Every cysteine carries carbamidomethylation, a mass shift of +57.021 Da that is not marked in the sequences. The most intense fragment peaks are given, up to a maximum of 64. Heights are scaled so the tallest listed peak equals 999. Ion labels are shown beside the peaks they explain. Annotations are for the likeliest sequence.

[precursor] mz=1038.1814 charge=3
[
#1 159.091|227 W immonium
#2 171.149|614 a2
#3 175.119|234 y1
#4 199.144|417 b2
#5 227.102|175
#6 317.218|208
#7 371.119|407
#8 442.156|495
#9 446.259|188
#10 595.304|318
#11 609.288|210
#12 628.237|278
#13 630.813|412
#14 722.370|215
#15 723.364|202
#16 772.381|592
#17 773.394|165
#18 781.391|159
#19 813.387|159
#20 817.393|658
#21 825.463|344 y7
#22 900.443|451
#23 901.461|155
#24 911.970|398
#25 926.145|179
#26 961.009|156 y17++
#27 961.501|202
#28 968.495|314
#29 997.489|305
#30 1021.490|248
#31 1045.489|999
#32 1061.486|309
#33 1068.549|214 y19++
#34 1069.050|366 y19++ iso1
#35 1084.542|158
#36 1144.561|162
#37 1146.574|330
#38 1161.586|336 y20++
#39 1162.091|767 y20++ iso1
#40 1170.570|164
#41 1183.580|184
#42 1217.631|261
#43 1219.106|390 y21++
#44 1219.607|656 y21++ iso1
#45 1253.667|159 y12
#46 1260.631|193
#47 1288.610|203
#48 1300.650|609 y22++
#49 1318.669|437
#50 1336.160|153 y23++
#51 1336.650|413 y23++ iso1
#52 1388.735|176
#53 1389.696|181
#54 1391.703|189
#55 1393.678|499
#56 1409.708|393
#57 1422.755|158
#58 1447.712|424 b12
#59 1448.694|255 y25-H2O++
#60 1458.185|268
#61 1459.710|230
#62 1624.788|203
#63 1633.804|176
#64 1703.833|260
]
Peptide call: VVENAYDWSQVRPEWGLSGNYAFVIGR
Conf.: probable
Formula: C143H206N38O41 | Calculated monoisotopic mass: 3111.5203 Da | Share of listed intensity explained: 34% | Backbone bonds with an ion: 11 of 26 | Taxon: Aquifex aeolicus | Precursor neutral mass: 3111.522 Da | Residues the ladder does not order: E3-N4, S9-Q10, V11-R12, P13-W15, G16-N20, Y21-G26

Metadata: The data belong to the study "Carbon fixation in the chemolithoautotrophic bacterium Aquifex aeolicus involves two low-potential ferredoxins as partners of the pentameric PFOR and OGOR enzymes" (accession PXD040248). The sample was obtained from Aquifex aeolicus. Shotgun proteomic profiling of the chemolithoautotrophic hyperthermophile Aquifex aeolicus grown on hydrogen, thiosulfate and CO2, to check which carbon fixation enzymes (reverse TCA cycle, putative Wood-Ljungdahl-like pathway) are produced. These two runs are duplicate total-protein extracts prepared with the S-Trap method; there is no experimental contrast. Proteolytic enzyme: trypsin. Peptides were fragmented with HCD and the spectra were recorded on Q Exactive.